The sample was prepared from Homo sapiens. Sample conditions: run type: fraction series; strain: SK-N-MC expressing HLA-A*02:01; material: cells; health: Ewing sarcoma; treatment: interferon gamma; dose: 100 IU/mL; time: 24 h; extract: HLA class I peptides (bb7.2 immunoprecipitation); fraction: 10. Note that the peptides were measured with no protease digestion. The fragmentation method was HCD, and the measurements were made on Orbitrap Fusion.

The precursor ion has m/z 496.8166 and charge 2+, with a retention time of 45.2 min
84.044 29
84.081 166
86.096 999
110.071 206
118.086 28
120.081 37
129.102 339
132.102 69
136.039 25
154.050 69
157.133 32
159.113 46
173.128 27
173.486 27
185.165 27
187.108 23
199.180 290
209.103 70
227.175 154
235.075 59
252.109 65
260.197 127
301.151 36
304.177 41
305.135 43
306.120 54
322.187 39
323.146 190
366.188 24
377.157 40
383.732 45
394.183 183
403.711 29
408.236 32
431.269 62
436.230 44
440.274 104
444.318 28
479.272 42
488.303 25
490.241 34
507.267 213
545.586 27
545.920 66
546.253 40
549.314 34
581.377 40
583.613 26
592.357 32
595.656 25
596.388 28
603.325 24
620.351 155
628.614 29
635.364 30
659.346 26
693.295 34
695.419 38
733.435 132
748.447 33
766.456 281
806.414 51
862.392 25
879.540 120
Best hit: ILANHAIKL (0.99)
Elemental formula: C46H81N13O11
Mass error: +0.8 ppm
From protein: E3 ubiquitin-protein ligase UBR4 (UBR4, Q5T4S7)
Protein positions: 475-483
Taxon: Homo sapiens
Measured neutral mass: 991.619 Da
Residues whose order the peaks leave open: none
Annotated peaks:
84.044 29 ?
84.081 166 imm. K-NH3
86.096 999 imm. L/I
110.071 206 imm. H
118.086 28 ?
120.081 37 ?
129.102 339 ?
132.102 69 y1
136.039 25 ?
154.050 69 ?
157.133 32 ?
159.113 46 ?
173.128 27 ?
173.486 27 ?
185.165 27 ?
187.108 23 ?
199.180 290 a2
209.103 70 int HA
227.175 154 b2
235.075 59 ?
252.109 65 int NH
260.197 127 y2
301.151 36 ?
304.177 41 ?
305.135 43 ?
306.120 54 ?
322.187 39 int HAI
323.146 190 int ANH
366.188 24 ?
377.157 40 ?
383.732 45 y7++
394.183 183 int ANHA
403.711 29 ?
408.236 32 ?
431.269 62 b8++
436.230 44 int LANH
440.274 104 y8++
444.318 28 y4
479.272 42 ?
488.303 25 precursor-NH3++
490.241 34 ?
507.267 213 ?
545.586 27 ?
545.920 66 ?
546.253 40 ?
549.314 34 b5
581.377 40 y5
583.613 26 ?
592.357 32 a6
595.656 25 ?
596.388 28 ?
603.325 24 b6-NH3
620.351 155 b6
628.614 29 ?
635.364 30 ?
659.346 26 ?
693.295 34 ?
695.419 38 y6
733.435 132 b7
748.447 33 ?
766.456 281 y7
806.414 51 ?
862.392 25 ?
879.540 120 y8